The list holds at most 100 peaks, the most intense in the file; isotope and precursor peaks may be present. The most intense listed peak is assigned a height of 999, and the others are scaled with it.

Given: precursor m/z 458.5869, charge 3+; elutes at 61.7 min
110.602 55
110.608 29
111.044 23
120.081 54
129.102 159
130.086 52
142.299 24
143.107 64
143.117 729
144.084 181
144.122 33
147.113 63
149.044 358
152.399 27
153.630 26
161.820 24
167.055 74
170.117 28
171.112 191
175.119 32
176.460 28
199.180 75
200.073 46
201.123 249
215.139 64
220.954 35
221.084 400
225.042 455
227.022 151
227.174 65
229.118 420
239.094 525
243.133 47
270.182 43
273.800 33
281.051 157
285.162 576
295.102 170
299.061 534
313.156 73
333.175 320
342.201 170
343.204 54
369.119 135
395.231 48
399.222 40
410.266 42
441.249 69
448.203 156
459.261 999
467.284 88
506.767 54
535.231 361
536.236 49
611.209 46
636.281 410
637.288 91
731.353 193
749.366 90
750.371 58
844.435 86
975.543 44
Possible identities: {"GIVELLLTSDGEK": "99%"}
Monoisotopic mass: 1372.7450 Da
Bonds covered: 9 of 12
Neutral mass: 1372.739 Da
Ions assigned: 147.113 y1+, 333.175 y3+, 448.203 y4+, 535.231 y5+, 636.281 y6+, 749.366 y7+, 975.543 y9+, 171.112 b2+, 270.182 b3+, 399.222 b4+, 129.102 y1-H2O+, 130.086 y1-NH3+, 731.353 y7-H2O+, 844.435 y8-H2O+, 143.117 a2+, 342.201 int. IVE, 144.122 a2+ iso1, 343.204 int. IVE iso1, 536.236 y5+ iso1, 637.288 y6+ iso1, 750.371 y7+ iso1

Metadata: The sample derives from Homo sapiens. The digest was prepared with trypsin. The fragmentation method was HCD.